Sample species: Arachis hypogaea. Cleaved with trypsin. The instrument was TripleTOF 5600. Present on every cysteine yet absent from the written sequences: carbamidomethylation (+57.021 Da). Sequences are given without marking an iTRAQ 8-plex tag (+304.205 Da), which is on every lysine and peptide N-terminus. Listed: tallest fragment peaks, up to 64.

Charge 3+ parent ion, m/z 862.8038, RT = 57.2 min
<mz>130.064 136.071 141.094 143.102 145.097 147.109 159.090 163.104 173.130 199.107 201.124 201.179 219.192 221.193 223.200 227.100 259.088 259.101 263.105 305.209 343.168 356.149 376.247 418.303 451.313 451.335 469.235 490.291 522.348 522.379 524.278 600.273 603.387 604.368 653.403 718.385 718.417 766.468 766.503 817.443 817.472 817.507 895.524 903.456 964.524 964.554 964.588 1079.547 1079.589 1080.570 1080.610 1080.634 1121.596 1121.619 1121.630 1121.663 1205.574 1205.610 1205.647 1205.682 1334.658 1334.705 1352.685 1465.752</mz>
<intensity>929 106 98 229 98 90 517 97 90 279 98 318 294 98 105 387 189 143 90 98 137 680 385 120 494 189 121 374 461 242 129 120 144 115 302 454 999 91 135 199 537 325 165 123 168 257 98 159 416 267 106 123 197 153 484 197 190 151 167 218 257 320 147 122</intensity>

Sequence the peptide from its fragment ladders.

A neutral mass of 2585.390 Da follows from the precursor at m/z 862.8038 with charge 3+.

y-ion series, C-terminus onward, starting at 19.018 (water plus a proton):
y1 451.313: +432.295 = K(+304.21)
y2 522.348: +71.035 = A
y3 653.403: +131.055 = M
y4 766.468: +113.065 = L/I
y5 895.524: +129.056 = E
y7 1121.619: +226.095 = possibly E + P
MH+ - last y ion: 1464.78 = residues not identified by this step

b ions in order from the N-terminus, measured from a proton (1.007):
b1 376.247: +375.240 = A with the terminal +304.21
b2 490.291: +114.044 = N
b3 603.387: +113.096 = L/I
b4 718.417: +115.030 = D
b5 817.472: +99.055 = V
b6 964.554: +147.082 = F
b 1352.685: +388.131 = residues not identified by this step
b 1465.752: +113.067 = L/I

That gives ANLDVF[gap 388.131]L[gap 226.095]ELMAK; these steps do not settle the rest. Read L as L or I.

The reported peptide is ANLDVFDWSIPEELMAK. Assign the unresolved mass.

388.131 = DWS (calculated 388.138)
226.095 = PE (calculated 226.095)
The whole peptide comes to 2585.366 Da, against 2585.390 measured.

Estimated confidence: confident, 99%
Assignments: 451.313: y1+ +K; 522.348: y2+ +A; 653.403: y3+ +M; 766.468: y4+ +L; 895.524: y5+ +E; 1121.619: y7+ +PE; 376.247: b1+ +A; 490.291: b2+ +N; 603.387: b3+ +L; 718.417: b4+ +D; 817.472: b5+ +V; 964.554: b6+ +F; 1079.547: b7+ +D; 1352.685: b9+ +WS; 1465.752: b10+ +I; 1334.658: b9-H2O+; 600.273: int. PEELM; 159.090: imm W